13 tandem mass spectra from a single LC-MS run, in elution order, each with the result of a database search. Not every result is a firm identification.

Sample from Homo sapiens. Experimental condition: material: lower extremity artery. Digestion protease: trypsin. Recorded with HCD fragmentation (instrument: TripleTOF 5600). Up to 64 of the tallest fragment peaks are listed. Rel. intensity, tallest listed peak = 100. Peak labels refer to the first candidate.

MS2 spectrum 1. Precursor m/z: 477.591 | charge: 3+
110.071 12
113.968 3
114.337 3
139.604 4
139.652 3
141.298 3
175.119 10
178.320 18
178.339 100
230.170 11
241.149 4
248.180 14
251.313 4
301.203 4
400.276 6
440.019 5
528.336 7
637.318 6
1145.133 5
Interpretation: no confident match

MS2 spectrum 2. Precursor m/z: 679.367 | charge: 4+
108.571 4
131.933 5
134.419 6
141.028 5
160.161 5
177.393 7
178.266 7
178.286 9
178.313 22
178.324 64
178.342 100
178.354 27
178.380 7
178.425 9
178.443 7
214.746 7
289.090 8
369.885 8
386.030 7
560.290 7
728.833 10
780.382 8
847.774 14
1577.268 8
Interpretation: no peptide assigned

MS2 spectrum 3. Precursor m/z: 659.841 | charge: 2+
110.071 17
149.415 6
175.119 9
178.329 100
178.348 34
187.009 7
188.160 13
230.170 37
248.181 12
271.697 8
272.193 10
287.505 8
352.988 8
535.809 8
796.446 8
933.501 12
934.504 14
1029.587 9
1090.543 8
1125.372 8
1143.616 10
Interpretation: unassigned

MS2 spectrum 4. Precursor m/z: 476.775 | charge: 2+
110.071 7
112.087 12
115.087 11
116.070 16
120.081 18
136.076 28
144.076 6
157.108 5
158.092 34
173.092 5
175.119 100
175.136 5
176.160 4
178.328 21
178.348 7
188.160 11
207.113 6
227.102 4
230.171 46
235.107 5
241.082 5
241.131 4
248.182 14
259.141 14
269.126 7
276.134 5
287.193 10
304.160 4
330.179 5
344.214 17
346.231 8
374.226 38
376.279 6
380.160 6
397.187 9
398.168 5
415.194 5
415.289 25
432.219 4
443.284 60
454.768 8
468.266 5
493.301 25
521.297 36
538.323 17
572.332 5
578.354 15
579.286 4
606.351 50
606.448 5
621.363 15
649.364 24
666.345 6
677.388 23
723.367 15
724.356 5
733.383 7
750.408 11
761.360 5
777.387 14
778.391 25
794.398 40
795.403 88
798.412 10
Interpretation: none found

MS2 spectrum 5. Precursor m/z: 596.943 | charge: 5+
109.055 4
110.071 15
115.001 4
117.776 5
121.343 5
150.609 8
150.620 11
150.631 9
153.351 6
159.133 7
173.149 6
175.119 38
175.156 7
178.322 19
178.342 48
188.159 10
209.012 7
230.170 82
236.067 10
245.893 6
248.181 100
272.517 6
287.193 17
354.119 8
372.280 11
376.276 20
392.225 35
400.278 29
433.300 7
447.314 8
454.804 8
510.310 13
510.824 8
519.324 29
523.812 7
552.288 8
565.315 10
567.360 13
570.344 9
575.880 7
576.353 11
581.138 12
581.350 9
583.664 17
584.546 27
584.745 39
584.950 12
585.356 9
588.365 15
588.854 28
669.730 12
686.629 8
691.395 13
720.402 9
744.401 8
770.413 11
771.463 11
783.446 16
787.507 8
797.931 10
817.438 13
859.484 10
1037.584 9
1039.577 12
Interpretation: unassigned

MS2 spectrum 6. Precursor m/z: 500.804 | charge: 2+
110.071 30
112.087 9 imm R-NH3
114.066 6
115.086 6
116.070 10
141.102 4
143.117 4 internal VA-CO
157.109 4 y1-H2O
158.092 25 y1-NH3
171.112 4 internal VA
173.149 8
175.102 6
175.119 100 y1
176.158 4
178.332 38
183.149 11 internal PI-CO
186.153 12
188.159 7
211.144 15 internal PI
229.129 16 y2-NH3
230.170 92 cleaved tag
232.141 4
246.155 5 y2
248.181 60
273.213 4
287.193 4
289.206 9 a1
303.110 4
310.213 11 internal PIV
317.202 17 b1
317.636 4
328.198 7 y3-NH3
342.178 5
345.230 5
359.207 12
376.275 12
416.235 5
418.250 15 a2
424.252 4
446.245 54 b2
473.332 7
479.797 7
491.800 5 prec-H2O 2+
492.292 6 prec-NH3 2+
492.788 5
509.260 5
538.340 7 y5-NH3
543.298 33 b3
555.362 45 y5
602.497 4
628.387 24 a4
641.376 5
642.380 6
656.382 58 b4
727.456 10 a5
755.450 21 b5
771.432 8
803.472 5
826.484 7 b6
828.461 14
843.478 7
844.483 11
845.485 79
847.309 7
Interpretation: (tmt)-SEPIVAR
How sure: fair, 80%

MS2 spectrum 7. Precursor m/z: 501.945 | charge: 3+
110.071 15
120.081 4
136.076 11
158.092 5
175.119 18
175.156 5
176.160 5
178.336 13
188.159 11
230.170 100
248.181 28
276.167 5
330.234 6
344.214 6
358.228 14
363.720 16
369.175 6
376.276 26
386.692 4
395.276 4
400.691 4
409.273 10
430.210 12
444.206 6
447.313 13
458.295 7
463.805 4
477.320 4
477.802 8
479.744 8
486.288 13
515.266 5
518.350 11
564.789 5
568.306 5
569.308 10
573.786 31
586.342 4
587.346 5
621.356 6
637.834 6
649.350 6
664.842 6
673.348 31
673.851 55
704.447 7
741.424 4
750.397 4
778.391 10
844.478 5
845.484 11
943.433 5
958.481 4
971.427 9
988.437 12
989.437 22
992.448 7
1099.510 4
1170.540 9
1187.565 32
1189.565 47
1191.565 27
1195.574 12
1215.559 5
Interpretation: not identified

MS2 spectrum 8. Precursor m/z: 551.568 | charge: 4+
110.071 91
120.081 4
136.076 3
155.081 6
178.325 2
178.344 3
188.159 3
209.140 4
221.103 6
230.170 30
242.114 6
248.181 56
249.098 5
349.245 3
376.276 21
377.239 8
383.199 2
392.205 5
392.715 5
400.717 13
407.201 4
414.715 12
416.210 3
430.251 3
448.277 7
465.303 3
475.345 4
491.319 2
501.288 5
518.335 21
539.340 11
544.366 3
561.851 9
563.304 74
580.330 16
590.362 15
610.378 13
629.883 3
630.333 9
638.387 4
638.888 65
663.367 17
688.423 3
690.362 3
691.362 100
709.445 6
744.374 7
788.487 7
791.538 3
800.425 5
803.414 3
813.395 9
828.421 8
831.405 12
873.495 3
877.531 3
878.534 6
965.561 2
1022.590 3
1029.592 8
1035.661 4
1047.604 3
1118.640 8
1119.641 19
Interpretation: none found

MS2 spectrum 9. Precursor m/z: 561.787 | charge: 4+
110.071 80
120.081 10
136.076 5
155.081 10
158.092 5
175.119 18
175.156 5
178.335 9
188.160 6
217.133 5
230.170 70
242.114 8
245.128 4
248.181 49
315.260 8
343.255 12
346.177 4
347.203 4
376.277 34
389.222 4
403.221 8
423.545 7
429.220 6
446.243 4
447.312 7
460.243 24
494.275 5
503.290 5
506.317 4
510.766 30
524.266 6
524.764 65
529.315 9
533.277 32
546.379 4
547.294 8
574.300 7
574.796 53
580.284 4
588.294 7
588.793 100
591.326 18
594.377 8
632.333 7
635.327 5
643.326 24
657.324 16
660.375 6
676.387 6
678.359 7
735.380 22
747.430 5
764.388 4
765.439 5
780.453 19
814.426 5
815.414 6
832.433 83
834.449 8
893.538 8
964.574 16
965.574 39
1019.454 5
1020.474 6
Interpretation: no reliable match

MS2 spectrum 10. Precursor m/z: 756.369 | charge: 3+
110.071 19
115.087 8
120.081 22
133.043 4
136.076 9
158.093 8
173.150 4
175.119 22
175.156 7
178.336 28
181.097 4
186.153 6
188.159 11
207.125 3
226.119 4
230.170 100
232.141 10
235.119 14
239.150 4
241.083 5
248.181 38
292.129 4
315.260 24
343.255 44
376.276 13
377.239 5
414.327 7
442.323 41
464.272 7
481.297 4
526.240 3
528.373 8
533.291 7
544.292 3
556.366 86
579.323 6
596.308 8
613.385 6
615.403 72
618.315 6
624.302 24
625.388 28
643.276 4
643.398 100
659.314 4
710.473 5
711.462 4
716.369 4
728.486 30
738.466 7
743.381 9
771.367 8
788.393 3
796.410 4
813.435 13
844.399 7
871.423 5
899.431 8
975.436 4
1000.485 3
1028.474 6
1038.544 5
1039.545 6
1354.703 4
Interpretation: none found

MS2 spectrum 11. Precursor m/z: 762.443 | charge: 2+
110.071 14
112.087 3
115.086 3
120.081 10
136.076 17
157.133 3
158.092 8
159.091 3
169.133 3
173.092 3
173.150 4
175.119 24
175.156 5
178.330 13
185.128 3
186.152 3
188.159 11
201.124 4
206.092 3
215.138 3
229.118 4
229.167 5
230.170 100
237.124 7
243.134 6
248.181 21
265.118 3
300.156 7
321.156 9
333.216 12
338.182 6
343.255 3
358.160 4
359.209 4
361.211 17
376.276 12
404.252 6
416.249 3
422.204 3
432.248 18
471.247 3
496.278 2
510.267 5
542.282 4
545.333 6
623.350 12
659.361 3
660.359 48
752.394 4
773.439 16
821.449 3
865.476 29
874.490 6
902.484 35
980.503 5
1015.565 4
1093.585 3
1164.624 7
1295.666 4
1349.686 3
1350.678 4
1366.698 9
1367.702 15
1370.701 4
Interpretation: none found
Part of the spectrum fits: (tmt)-MALDIEIATYR/2 at m/z 762.92, with y1 175.12, y2 338.18, b2 432.25, y4 510.27, b3 545.33, y5 623.35, b4 660.36, y6 752.39, b5 773.44, y7 865.48, b6 902.48, y8 980.50, b7 1015.57, y9 1093.59, y10 1164.62

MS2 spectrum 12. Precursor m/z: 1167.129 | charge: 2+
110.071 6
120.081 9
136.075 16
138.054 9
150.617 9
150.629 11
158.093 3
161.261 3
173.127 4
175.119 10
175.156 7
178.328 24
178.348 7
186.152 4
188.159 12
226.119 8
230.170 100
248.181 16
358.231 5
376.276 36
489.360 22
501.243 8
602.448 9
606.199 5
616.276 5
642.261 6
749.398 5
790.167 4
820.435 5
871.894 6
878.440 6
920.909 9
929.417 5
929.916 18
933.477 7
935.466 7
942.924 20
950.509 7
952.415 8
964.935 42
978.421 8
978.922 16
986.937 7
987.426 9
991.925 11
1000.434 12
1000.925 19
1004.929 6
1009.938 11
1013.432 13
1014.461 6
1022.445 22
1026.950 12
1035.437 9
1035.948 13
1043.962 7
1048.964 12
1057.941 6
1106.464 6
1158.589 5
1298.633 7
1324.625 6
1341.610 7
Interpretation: not identified

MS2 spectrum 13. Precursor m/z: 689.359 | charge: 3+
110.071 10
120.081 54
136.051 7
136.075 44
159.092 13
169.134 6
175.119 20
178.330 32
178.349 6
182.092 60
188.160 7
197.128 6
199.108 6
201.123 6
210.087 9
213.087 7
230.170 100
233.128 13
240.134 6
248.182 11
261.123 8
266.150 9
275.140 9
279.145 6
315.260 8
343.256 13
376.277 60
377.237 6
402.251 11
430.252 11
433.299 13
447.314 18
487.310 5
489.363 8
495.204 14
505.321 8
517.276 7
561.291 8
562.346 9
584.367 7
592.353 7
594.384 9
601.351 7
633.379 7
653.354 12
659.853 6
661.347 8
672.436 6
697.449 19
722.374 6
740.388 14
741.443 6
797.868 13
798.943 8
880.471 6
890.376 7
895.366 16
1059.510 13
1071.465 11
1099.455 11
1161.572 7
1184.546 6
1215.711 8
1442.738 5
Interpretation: no peptide assigned